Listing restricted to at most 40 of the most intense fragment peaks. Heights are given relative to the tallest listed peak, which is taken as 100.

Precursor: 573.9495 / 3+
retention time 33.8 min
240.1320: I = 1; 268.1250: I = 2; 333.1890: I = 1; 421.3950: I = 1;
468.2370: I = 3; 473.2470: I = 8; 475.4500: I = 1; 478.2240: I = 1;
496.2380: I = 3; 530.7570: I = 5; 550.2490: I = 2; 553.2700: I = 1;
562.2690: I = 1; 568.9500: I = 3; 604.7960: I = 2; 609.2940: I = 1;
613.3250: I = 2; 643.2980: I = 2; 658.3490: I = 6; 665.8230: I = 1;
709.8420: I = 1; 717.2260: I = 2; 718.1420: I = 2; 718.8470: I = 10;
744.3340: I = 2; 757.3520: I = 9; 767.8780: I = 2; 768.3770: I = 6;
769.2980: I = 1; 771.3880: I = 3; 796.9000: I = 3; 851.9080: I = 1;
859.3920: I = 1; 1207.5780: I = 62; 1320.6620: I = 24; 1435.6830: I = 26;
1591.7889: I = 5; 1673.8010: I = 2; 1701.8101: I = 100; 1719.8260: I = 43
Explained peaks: 268.1250 is b3-NH3, 333.1890 is y3, 473.2470 is y8 2+, 496.2380 is b5-NH3, 530.7570 is y9 2+, 643.2980 is b6-NH3, 658.3490 is y6, 709.8420 is y12-NH3 2+, 757.3520 is b7-H2O, 767.8780 is y13 2+, 1207.5780 is y10, 1320.6620 is y11, 1435.6830 is y12, 1591.7889 is y14, 1719.8260 is precursor
Proposed peptide: QGVDIFDMRPLDASR (99%)
Molecular formula: C73H118N22O24S; Monoisotopic mass: 1718.8410 Da; Precursor mass error: -8.3 ppm; Matched intensity: 56%; Backbone bonds with an ion: 9 of 14; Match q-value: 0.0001

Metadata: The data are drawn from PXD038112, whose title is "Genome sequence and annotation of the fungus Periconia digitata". Organism of origin: Periconia digitata. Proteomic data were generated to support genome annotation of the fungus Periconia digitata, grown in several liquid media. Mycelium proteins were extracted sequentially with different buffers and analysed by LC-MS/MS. Sample details: strain: Y3 (CNCM I-4278); material: mycelium. Protease used: trypsin. Spectrometer: timsTOF Pro.